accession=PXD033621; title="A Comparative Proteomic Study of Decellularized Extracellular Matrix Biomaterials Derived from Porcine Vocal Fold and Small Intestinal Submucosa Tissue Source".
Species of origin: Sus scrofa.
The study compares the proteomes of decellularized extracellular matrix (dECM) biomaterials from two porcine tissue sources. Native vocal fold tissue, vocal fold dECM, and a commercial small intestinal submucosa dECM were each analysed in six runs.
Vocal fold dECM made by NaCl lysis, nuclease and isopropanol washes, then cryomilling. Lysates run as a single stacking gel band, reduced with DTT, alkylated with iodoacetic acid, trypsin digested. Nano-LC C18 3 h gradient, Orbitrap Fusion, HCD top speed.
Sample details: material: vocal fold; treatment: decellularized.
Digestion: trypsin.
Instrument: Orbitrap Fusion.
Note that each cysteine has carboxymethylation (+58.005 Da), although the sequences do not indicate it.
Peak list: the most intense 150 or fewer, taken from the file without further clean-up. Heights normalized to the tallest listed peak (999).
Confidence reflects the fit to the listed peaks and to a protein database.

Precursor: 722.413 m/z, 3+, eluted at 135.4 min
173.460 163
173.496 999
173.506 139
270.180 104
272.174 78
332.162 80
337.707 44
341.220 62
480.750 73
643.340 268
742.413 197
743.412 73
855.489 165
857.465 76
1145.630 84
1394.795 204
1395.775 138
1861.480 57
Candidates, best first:
  GVLAPYAVPSELLLVEEIPR: 0.90
Chemical formula: C101H165N23O29 | Theoretical neutral mass: 2164.2144 Da | Explained intensity: 41% | Cleavages seen: 7 of 19 | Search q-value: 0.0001
Explained peaks: 270.180 [b3]; 272.174 [y2]; 332.162 [APY internal]; 341.220 [b4]; 643.340 [y5]; 742.413 [y6]; 743.412 [y6 iso1]; 855.489 [y7]; 1394.795 [y12]